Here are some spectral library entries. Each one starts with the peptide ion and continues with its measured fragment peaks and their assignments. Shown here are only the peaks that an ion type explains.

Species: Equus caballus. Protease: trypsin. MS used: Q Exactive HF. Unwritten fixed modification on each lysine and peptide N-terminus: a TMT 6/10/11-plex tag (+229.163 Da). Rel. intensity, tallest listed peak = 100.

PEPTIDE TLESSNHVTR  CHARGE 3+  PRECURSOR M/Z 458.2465
(110.0716 100.0%) = Imm-H
(112.0873 6.7%) = Imm-R-NH3
(158.0924 8.6%) = y1-NH3+
(175.1189 38.3%) = y1+
(230.1702 82.7%) = tag ion
(256.6504 15.2%) = y4++
(276.1665 25.6%) = y2+
(331.2180 20.5%) = b1+
(375.2348 42.4%) = y3+
(444.3016 29.6%) = b2+
(452.5749 6.4%) = precursor-NH3+++
(512.2942 21.5%) = y4+
(545.3493 6.7%) = a3+
(573.3444 26.3%) = b3+
(626.3365 7.9%) = y5+
(660.3760 13.9%) = b4+
(747.4069 9.3%) = b5+
(800.4011 7.4%) = y7+
(861.4516 10.8%) = b6+
Assignment confidence: confident, 99%

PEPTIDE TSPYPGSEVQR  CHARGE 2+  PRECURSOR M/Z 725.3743
(136.0758 9.9%) = Imm-Y
(175.1189 81.8%) = y1+
(230.1702 100.0%) = tag ion
(242.1135 9.5%) = PGS internal
(286.1508 18.7%) = y2-NH3+
(303.2228 26.2%) = a1+
(331.2175 50.0%) = b1+
(371.1559 16.4%) = PGSE internal
(390.2547 22.0%) = a2+
(400.2395 10.0%) = b2-H2O+
(402.2456 25.9%) = y3+
(418.2494 58.7%) = b2+
(470.2241 10.0%) = PGSEV internal
(650.3668 23.4%) = a4+
(678.3657 70.1%) = b4+
(716.3733 15.7%) = precursor-H2O++
(755.3670 18.5%) = y7-NH3+
(772.3947 54.8%) = y7+
(935.4553 9.1%) = y8+
(1020.5226 9.1%) = a8+
(1032.5110 63.2%) = y9+
(1048.5145 33.0%) = b8+
(1119.5403 37.6%) = y10+
(1147.5825 12.0%) = b9+
Assignment confidence: confident, 99%

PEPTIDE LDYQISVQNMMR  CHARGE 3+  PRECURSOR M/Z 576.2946
(136.0757 47.7%) = Imm-Y
(158.0923 6.2%) = y1-NH3+
(159.1127 17.9%) = SV-CO internal
(175.1189 25.8%) = y1+
(187.1075 4.9%) = SV internal
(228.1344 3.7%) = VQ internal
(230.1701 22.1%) = tag ion
(243.1086 9.5%) = QN internal
(289.1324 8.2%) = y2-NH3+
(306.1589 7.5%) = y2+
(315.2589 6.4%) = a1+
(342.1768 4.4%) = VQN internal
(343.2537 11.5%) = b1+
(420.1729 3.3%) = y3-NH3+
(437.1997 6.4%) = y3+
(458.2807 100.0%) = b2+
(534.2165 4.8%) = y4-NH3+
(551.2426 18.0%) = y4+
(593.3496 10.4%) = a3+
(621.3439 53.0%) = b3+
(662.2740 10.6%) = y5-NH3+
(679.3010 33.9%) = y5+
(721.4078 17.8%) = a4+
(749.4024 63.8%) = b4+
(778.3693 19.1%) = y6+
(848.3737 3.3%) = y7-NH3+
(862.4882 5.9%) = b5+
(865.4012 48.1%) = y7+
(931.5083 6.8%) = b6-H2O+
(949.5229 3.9%) = b6+
(978.4851 11.9%) = y8+
Assignment confidence: confident, 99%

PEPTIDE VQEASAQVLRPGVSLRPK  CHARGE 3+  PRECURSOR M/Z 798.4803
(230.1699 49.5%) = tag ion
(301.2433 19.9%) = a1+
(329.2381 24.9%) = b1+
(457.2966 9.0%) = b2+
(473.3280 21.6%) = y2+
(541.8470 6.1%) = y8++
(558.3438 4.2%) = a3+
(586.3390 9.3%) = b3+
(656.3823 16.7%) = b10++
(744.4078 5.9%) = b5+
(792.4764 6.9%) = precursor-H2O+++
(792.8091 100.0%) = precursor-NH3+++
(815.4448 5.0%) = b6+
(869.0392 4.3%) = y14++
(904.5563 12.8%) = y15++
(943.5030 9.7%) = b7+
(961.0642 7.6%) = b16++
(969.0777 8.9%) = y16++
(1033.1068 24.7%) = y17++
(1042.5706 5.7%) = b8+
(1065.6644 6.1%) = y8-NH3+
(1082.6963 31.9%) = y8+
Assignment confidence: confident, 99%